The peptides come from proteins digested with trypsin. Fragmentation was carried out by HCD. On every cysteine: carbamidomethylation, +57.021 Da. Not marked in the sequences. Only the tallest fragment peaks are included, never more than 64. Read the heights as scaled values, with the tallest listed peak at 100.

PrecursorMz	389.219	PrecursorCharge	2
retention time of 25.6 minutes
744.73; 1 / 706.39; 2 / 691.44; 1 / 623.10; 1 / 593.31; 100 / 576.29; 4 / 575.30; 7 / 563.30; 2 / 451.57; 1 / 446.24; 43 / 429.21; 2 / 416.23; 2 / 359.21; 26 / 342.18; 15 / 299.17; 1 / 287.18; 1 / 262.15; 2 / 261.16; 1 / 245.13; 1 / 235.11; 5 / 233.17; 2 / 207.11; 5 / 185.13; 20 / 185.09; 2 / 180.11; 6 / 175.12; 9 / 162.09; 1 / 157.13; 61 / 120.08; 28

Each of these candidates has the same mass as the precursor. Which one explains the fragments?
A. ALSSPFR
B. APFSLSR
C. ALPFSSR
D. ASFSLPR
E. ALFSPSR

Answer: E

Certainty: 0.99
Peak assignments: 175.12 -> y1; 262.15 -> y2; 359.21 -> y3; 446.24 -> y4; 593.31 -> y5; 706.39 -> y6; 185.13 -> b2; 245.13 -> y2-NH3; 342.18 -> y3-NH3; 429.21 -> y4-NH3; 575.30 -> y5-H2O; 157.13 -> a2; 185.09 -> internal SP; 207.11 -> internal FS-CO; 233.17 -> internal LF-CO; 235.11 -> internal FS; 261.16 -> internal LF; 120.08 -> imm. F